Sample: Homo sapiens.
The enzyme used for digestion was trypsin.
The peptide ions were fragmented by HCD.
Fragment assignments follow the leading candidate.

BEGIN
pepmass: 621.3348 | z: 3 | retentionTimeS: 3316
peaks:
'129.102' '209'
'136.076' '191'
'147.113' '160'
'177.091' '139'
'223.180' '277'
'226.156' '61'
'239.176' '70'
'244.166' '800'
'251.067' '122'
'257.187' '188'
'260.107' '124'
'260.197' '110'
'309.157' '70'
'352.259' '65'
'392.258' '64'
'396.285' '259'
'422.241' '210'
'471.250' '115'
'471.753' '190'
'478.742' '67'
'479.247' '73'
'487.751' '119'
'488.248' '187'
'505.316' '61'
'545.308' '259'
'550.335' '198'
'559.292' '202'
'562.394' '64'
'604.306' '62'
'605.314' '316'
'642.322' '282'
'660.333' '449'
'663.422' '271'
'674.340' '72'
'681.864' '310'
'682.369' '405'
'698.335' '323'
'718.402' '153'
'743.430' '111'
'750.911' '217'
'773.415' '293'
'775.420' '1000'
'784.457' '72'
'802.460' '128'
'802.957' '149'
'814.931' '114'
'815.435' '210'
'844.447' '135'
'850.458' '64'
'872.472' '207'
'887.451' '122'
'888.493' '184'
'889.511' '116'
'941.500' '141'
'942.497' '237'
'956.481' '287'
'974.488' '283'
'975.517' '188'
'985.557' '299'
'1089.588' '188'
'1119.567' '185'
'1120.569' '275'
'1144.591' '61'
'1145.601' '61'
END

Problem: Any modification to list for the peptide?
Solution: Modifications to report: none.

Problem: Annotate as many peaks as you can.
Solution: {"y1": 147.113, "y2": 260.197, "y5": 605.314, "y6": 718.402, "y7": 775.420, "y8": 888.493, "y9": 975.517, "y10": 1089.588, "b4": 488.248, "b5": 559.292, "b6": 660.333, "b7": 773.415, "b8": 887.451, "b9": 974.488, "b9^2+": 487.751, "b11": 1144.591, "y1-H2O": 129.102, "y16-H2O^2+": 844.447, "b6-H2O": 642.322, "b9-H2O": 956.481, "b9-H2O^2+": 478.742, "b9-H2O^2+ iso1": 479.247, "b11 iso1": 1145.601}

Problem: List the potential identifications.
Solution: RTTEATLNSLGISEELK [near certain, 99%]

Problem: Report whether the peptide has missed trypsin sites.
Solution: The missed-cleavage count is 1, with no cut after R1.

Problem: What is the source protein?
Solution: Tyrosine-protein kinase receptor UFO (AXL, P30530), residues 507 to 523.

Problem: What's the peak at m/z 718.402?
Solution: The ion y6 gives the peak at m/z 718.402; it corresponds to the last 6 residues (ISEELK), charge 1+.

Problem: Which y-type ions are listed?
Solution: y1, y2, y5, y6, y7, y8, y9 and y10.